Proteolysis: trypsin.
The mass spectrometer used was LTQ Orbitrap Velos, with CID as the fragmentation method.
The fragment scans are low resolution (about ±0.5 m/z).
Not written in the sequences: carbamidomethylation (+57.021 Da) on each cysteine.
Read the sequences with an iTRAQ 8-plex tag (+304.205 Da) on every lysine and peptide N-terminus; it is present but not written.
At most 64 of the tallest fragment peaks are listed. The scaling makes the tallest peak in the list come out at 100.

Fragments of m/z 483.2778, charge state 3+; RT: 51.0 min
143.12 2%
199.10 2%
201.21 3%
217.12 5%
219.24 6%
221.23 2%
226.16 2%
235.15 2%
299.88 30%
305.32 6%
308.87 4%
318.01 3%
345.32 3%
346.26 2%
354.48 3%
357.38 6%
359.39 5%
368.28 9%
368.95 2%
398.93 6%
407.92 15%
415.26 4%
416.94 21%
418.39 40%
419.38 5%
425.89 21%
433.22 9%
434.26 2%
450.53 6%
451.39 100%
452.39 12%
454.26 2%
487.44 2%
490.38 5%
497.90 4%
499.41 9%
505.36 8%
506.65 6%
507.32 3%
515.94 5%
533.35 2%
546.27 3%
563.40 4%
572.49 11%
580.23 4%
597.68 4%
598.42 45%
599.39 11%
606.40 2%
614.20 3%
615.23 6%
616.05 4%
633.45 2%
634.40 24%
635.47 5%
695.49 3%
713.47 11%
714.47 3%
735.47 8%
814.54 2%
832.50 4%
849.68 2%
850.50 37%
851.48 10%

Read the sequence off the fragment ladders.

Precursor neutral mass is 1446.812 Da (m/z 483.2778, charge state 3+).

We read the y series from the C-terminus, starting from water plus a proton (19.018):
y1 451.39: +432.37 = K(+304.21)
y2 598.42: +147.03 = F
y3 713.47: +115.05 = D
y4 814.54: +101.07 = T
Intact peptide (MH+) less the final y ion: 633.28 = a gap, left open

b ladder, starting at 1.007 for a proton, read from the N-terminus:
b1 418.39: +417.38 = L/I with the terminal +304.21
b2 505.36: +86.97 = S
b3 634.40: +129.04 = E
b4 735.47: +101.07 = T
b5 850.50: +115.03 = D
From the last b ion to the whole peptide (MH+, less water): 579.31 = a gap (could be F + K(+304.21), or K(+304.21) + M(+15.99), in either order)

The matched peptide is LSETDFK, calculated mass 1446.818 Da. The ladders do not distinguish L from I.

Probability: 99%
Fragment assignments: 451.39 is y1 +K | 598.42 is y2 +F | 299.88 is y2(2+) | 713.47 is y3 +D | 814.54 is y4 +T | 407.92 is y4(2+) | 515.94 is y6(2+) +SE | 418.39 is b1 +L | 505.36 is b2 +S | 634.40 is b3 +E | 735.47 is b4 +T | 368.28 is b4(2+) | 850.50 is b5 +D | 425.89 is b5(2+) | 499.41 is b6(2+) +F | 695.49 is y3-18 | 487.44 is b2-18 | 832.50 is b5-18 | 416.94 is b5-18(2+) | 606.40 is a3 | 419.38 is b1+i | 452.39 is y1+i | 599.39 is y2+i | 635.47 is b3+i | 714.47 is y3+i | 851.48 is b5+i